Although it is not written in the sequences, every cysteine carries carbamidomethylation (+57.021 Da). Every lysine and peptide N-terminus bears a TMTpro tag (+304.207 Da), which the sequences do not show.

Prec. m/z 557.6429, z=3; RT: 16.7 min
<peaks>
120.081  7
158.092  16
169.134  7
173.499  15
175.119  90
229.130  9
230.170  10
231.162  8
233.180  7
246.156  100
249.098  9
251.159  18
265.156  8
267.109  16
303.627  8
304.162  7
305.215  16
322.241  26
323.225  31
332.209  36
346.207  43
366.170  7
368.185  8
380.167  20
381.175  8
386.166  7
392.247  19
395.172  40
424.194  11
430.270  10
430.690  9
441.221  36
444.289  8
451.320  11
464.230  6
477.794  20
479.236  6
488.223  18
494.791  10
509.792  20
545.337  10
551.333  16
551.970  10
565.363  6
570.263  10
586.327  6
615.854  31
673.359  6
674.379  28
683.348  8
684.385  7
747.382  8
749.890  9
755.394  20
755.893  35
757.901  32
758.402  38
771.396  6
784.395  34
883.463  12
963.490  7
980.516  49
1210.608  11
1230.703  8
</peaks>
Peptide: RTEPVTLEHER
Confidence: high, 99%
Theoretical neutral mass: 1669.9072 Da
Precursor error: -0.2 ppm
Stretches of unproven order: T2-E3
Assignments:
158.092 y1-NH3
175.119 y1
231.162 b1(2+)
304.162 y2
305.215 tag ion
346.207 b3(2+)
424.194 y3-NH3
441.221 y3
494.791 b6(2+)
545.337 b2-NH3
551.333 b7(2+)
551.970 parent-NH3(3+)
570.263 y4
615.854 b8(2+)
674.379 b3-NH3
683.348 y5
684.385 b9(2+)
784.395 y6
883.463 y7
963.490 y8-NH3
980.516 y8
1210.608 y10
1230.703 b8

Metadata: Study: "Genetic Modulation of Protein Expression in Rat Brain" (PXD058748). In terms of species, the sample is from Rattus norvegicus. The sample: material: whole brain. Digestion protease: trypsin. MS instrument: Orbitrap Fusion | fragmentation: HCD.